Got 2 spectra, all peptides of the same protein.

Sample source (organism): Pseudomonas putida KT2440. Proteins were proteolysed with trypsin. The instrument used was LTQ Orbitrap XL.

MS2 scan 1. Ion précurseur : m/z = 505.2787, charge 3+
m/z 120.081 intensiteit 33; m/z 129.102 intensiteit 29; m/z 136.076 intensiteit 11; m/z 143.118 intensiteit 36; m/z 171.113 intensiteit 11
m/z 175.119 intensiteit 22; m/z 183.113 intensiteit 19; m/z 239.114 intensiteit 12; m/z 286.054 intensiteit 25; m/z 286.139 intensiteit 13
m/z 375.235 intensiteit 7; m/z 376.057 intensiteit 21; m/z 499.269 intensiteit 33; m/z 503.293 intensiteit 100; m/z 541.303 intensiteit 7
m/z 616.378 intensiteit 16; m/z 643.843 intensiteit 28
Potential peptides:
- GLDVGVLDEIGASLR: almost certain
Peak annotations:
m/z 120.081 intensiteit 33 <?>; m/z 129.102 intensiteit 29 <?>; m/z 136.076 intensiteit 11 <?>; m/z 143.118 intensiteit 36 <a2>; m/z 171.113 intensiteit 11 <b2>
m/z 175.119 intensiteit 22 <y1>; m/z 183.113 intensiteit 19 <?>; m/z 239.114 intensiteit 12 <?>; m/z 286.054 intensiteit 25 <?>; m/z 286.139 intensiteit 13 <b3>
m/z 375.235 intensiteit 7 <y3>; m/z 376.057 intensiteit 21 <?>; m/z 499.269 intensiteit 33 <?>; m/z 503.293 intensiteit 100 <y5>; m/z 541.303 intensiteit 7 <b6>
m/z 616.378 intensiteit 16 <y6>; m/z 643.843 intensiteit 28 <?>

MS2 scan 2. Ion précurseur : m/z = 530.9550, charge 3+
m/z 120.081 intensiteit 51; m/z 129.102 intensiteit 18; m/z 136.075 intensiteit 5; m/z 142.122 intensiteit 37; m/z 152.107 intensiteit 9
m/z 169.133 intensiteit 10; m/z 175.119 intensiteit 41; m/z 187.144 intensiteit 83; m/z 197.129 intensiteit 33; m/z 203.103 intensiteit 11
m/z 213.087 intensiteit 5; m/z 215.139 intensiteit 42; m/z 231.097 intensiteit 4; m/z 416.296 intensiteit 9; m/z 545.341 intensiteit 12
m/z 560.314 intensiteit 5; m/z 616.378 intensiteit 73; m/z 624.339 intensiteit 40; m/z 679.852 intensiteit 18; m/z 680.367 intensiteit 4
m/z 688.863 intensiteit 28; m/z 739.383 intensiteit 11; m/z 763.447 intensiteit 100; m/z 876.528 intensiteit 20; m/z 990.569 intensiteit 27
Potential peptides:
- LTEGAENLFAELKR: almost certain
Peak annotations:
m/z 120.081 intensiteit 51 <immonium F>; m/z 129.102 intensiteit 18 <?>; m/z 136.075 intensiteit 5 <?>; m/z 142.122 intensiteit 37 <?>; m/z 152.107 intensiteit 9 <?>
m/z 169.133 intensiteit 10 <?>; m/z 175.119 intensiteit 41 <y1>; m/z 187.144 intensiteit 83 <a2>; m/z 197.129 intensiteit 33 <b2-H2O>; m/z 203.103 intensiteit 11 <internal-TE-CO>
m/z 213.087 intensiteit 5 <internal-TE-H2O>; m/z 215.139 intensiteit 42 <b2>; m/z 231.097 intensiteit 4 <internal-TE>; m/z 416.296 intensiteit 9 <y3>; m/z 545.341 intensiteit 12 <y4>
m/z 560.314 intensiteit 5 <y9(2+)>; m/z 616.378 intensiteit 73 <y5>; m/z 624.339 intensiteit 40 <y11(2+)>; m/z 679.852 intensiteit 18 <y12-H2O(2+)>; m/z 680.367 intensiteit 4 <?>
m/z 688.863 intensiteit 28 <y12(2+)>; m/z 739.383 intensiteit 11 <y13(2+)>; m/z 763.447 intensiteit 100 <y6>; m/z 876.528 intensiteit 20 <y7>; m/z 990.569 intensiteit 27 <y8>

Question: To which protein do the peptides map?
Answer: Phosphoserine phosphatase (serB, Q88DB8).

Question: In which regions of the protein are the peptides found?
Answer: GLDVGVLDEIGASLR (258-272), LTEGAENLFAELKR (273-286).

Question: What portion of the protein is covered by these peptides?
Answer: Sequence coverage: 29/415 residues, 7%.